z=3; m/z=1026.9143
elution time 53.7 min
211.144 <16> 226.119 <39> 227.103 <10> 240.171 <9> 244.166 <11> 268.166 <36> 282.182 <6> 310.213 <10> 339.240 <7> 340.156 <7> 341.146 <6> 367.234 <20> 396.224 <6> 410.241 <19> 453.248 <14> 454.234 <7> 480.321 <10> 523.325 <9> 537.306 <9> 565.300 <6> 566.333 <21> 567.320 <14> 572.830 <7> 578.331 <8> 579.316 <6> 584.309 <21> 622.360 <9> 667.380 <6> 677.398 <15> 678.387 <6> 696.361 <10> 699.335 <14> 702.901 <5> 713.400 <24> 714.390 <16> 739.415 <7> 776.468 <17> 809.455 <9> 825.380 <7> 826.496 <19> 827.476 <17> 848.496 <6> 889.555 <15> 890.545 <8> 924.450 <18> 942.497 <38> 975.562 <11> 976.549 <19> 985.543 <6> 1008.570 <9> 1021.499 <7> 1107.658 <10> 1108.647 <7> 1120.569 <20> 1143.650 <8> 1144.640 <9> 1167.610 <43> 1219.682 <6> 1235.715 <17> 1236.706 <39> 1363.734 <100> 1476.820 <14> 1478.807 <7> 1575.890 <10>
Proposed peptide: FLPQN[Deamidated]ILPLAQPAVVLPVPQPEIMEVPK
ID confidence: 45%
Other contenders: FLPQNILPLAQ[Deamidated]PAVVLPVPQPEIMEVPK (confidence 25%); FLPQ[Deamidated]NILPLAQPAVVLPVPQPEIMEVPK (confidence 20%)
Species: Homo sapiens | Precursor neutral mass: 3077.721 Da
Fragment ions for the first candidate: 244.166: y2, 268.166: int. PAV, 282.182: int. PLA, 310.213: int. VLP, 341.146: int. PQN[Deamidated], 367.234: int. PAVV, 396.224: int. QPAV, 410.241: int. PLAQ, 454.234: int. LPQN[Deamidated], 480.321: int. PAVVL, 565.300: int. PQPEI, 567.320: int. PQN[Deamidated]IL, 578.331: int. PLAQPA, 584.309: y10(2+), 714.390: b6, 809.455: b7-H2O, 827.476: b7, 942.497: y8, 1108.647: b10, 1167.610: y10, 1219.682: b11-NH3, 1236.706: b11, 1363.734: y12, 1476.820: y13, 1575.890: y14

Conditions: Taxon: Homo sapiens. Sample details: material: breast milk. How were the ions fragmented? By HCD.